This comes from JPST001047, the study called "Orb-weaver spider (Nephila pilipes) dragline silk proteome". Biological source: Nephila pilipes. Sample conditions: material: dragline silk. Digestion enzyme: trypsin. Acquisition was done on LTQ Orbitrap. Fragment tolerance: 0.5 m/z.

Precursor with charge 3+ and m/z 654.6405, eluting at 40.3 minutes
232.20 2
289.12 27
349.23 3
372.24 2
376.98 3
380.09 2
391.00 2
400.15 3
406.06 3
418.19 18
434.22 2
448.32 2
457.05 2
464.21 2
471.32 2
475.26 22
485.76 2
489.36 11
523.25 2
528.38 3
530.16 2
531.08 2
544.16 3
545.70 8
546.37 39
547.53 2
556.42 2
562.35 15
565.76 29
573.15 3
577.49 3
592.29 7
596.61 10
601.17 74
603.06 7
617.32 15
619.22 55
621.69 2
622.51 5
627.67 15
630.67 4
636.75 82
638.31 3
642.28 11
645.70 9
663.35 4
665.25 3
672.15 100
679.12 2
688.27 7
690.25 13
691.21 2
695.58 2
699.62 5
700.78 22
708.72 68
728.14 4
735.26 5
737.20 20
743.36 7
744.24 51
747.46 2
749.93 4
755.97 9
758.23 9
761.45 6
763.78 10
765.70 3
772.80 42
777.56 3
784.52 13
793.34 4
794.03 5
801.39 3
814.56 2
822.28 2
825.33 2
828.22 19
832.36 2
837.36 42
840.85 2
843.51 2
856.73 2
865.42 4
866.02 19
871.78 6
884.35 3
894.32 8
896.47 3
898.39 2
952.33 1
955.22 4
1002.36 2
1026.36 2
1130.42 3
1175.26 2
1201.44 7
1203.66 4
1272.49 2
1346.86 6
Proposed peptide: GVGYGPGGGSGAAAAAAAGSGEGGR - 99%
PTMs: none; Molecular formula: C79H124N28O31; Calculated mass: 1960.8987 Da; Precursor error: +0.5 ppm; Explained intensity: 66%; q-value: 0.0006; Organism: Nephila pilipes; Neutral mass: 1960.900 Da; Residues whose order the peaks leave open: G1-Y4, P6-A12, G24-R25
Annotation:
b18++: 672.15
b17++: 636.75
b16++: 601.17
y7+: 619.22
b20++: 744.24
b21++: 772.80
b22++: 837.36
b15++: 565.76
y3+: 289.12
y5+: 475.26
b19++: 700.78
b23++ or y22-H2O++: 866.02
b22-H2O++ or b11-H2O+: 828.22
y4+: 418.19
a8+: 617.32
y6+: 562.35
y21-H2O++: 784.52
y8+: 690.25
b21-H2O++: 763.78
y20-H2O++: 755.97
b24++ or y23-H2O++: 894.32
y9-H2O+: 743.36
b16+: 1201.44
b16-H2O++: 592.29
y21++: 793.34
y4-H2O+: 400.15
b15+: 1130.42
y2+: 232.20
b17+: 1272.49
y13++: 523.25
b5+: 434.22
y8+ 13C: 691.21
y10+: 832.36